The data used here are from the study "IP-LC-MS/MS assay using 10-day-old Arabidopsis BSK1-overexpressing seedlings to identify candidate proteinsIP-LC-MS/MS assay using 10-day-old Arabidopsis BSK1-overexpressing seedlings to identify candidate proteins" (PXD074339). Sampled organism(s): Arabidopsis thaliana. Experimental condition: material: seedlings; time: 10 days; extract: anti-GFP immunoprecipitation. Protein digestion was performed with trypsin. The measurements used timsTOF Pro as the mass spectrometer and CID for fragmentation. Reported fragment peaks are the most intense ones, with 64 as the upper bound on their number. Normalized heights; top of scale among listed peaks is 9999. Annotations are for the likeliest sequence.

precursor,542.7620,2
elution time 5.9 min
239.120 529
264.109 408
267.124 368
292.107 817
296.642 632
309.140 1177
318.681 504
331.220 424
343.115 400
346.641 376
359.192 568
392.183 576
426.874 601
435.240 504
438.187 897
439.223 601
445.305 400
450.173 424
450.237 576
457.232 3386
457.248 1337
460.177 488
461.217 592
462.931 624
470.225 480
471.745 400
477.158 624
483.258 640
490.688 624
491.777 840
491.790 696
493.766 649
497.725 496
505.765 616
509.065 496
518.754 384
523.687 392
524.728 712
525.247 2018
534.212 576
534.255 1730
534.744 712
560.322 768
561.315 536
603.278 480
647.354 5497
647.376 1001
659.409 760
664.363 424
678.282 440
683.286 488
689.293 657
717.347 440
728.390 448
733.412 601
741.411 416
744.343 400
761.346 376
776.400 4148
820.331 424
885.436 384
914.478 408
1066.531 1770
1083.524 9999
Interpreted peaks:
647.354 → y(6)
776.400 → y(7)
457.232 → y(8)²⁺
534.255 → precursor-NH3²⁺
292.107 → b(3)-NH3
560.322 → y(5)
683.286 → b(7)
Leading candidate: GNHESASINR [99%]
Modifications: none | Formula: C42H69N17O17 | Precursor mass error: +3.4 ppm | Neutral mass: 1083.509 Da | Residues whose order the peaks leave open: G1-N2, A6-S7, I8-R10